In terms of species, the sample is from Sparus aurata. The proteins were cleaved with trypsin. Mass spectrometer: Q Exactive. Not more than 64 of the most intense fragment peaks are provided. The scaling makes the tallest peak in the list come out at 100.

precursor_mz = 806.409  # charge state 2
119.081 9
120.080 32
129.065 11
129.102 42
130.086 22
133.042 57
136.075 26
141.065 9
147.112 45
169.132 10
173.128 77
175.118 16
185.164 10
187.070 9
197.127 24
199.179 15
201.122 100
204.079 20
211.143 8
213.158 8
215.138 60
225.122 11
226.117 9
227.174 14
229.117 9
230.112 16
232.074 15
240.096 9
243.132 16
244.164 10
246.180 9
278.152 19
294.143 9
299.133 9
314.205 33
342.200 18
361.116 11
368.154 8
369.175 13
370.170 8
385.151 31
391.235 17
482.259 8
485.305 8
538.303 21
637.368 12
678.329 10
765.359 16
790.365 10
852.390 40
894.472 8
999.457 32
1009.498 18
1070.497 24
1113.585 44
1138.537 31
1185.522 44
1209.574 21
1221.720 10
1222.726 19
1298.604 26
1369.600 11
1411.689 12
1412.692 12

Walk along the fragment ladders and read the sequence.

The precursor sits at m/z 806.409 with charge 2+, so the neutral mass is 1610.803 Da.

y series, C-terminal end first, starting from the mass of water plus a proton (19.018):
y1 147.112: +128.094 = K
y2 246.180: +99.068 = V
y? 678.329: +432.149 = a gap (residues unknown)
y? 765.359: +87.030 = S
y? 852.390: +87.031 = S
y? 999.457: +147.067 = F
y? 1070.497: +71.040 = A
y? 1185.522: +115.025 = D
y? 1298.604: +113.082 = L/I
y? 1411.689: +113.085 = L/I
From the last y ion up to MH+: 200.12 = a gap that fits L/I + S, or T + V (order open)

Here is the b series, read from the N-terminus and starting from a proton (1.007):
b2 201.122: +200.115 = a gap that fits L/I + S, or T + V (order open)
b3 314.205: +113.083 = L/I

Together the steps give [gap 200.115]LLDAFSS[gap 432.149]VK, with each open stretch written as its mass. L = Leu or Ile.

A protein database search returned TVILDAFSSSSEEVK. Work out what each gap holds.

Gap 200.115 -> TV (200.116)
Gap 432.149 -> SSEE (432.149)
Peptide mass: 1610.804 Da (calculated).

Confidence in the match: 99%
Peaks accounted for: 120.080: Imm-F | 129.102: y1-18 | 130.086: y1-17 | 147.112: y1 | 173.128: a2 | 201.122: b2 | 246.180: y2 | 314.205: b3 | 342.200: int ILD | 678.329: y6 | 765.359: y7 | 852.390: y8 | 999.457: y9 | 1070.497: y10 | 1185.522: y11 | 1298.604: y12 | 1411.689: y13 | 1412.692: y13 isotope
Likely interfering peptide: EIC[+57.0215]AEDEQVFLMK (2+, m/z 806.37): 243.132: b2 | 278.152: y2 | 391.235: y3 | 538.303: y4 | 637.368: y5 | 894.472: y7 | 1009.498: y8 | 1138.537: y9 | 1209.574: y10 | 1369.600: y11